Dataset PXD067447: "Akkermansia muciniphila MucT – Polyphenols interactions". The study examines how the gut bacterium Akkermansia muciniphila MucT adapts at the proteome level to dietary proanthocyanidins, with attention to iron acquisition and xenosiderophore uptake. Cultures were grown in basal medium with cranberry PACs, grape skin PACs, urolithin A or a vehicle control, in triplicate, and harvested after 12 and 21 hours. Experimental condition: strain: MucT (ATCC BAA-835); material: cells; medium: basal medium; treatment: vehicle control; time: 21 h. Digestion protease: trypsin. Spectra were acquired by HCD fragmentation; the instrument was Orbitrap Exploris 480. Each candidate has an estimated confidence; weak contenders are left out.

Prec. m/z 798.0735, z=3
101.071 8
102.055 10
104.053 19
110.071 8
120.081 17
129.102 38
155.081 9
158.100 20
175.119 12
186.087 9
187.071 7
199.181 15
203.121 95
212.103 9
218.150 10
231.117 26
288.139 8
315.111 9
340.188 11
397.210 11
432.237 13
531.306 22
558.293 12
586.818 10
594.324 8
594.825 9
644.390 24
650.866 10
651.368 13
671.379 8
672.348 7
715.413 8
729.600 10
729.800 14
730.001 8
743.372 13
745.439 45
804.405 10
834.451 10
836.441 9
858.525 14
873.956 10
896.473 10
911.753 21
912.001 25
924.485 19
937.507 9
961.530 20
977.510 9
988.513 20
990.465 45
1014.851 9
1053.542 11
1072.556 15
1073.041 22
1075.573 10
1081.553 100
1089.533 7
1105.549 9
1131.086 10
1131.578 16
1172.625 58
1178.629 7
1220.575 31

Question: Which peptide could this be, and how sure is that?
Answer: MVGEQTGRVFDPNCLTIVWAR
Confidence: near certain, 99%

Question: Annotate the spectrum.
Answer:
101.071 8 immonium Q
102.055 10 immonium E
104.053 19 immonium M
110.071 8 n/a
120.081 17 immonium F
129.102 38 n/a
155.081 9 n/a
158.100 20 n/a
175.119 12 y1
186.087 9 n/a
187.071 7 internal GE
199.181 15 n/a
203.121 95 a2
212.103 9 internal PN
218.150 10 n/a
231.117 26 b2
288.139 8 b3
315.111 9 internal PNC
340.188 11 n/a
397.210 11 n/a
432.237 13 y3
531.306 22 y4
558.293 12 n/a
586.818 10 y10^2
594.324 8 n/a
594.825 9 n/a
644.390 24 y5
650.866 10 n/a
651.368 13 n/a
671.379 8 n/a
672.348 7 n/a
715.413 8 n/a
729.600 10 n/a
729.800 14 n/a
730.001 8 n/a
743.372 13 n/a
745.439 45 y6
804.405 10 n/a
834.451 10 n/a
836.441 9 y14-H2O^2
858.525 14 y7
873.956 10 y15^2
896.473 10 n/a
911.753 21 n/a
912.001 25 n/a
924.485 19 y16^2
937.507 9 n/a
961.530 20 y8
977.510 9 n/a
988.513 20 y17^2
990.465 45 n/a
1014.851 9 n/a
1053.542 11 n/a
1072.556 15 n/a
1073.041 22 y19-NH3^2
1075.573 10 y9
1081.553 100 y19^2
1089.533 7 n/a
1105.549 9 b10
1131.086 10 y20^2
1131.578 16 y20^2 iso1
1172.625 58 y10
1178.629 7 n/a
1220.575 31 b11

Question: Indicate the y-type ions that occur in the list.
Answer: y1, y3, y4, y5, y6, y7, y8, y9, y10, y15, y16, y17, y19 and y20.

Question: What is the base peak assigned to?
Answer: Peak at m/z 1081.553, assigned y19^2: the last 19 residues (GEQTGRVFDPNCLTIVWAR), charge 2+.

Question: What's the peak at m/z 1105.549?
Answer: mz=1105.549; ion=b10; description=the first 10 residues (MVGEQTGRVF), charge 1+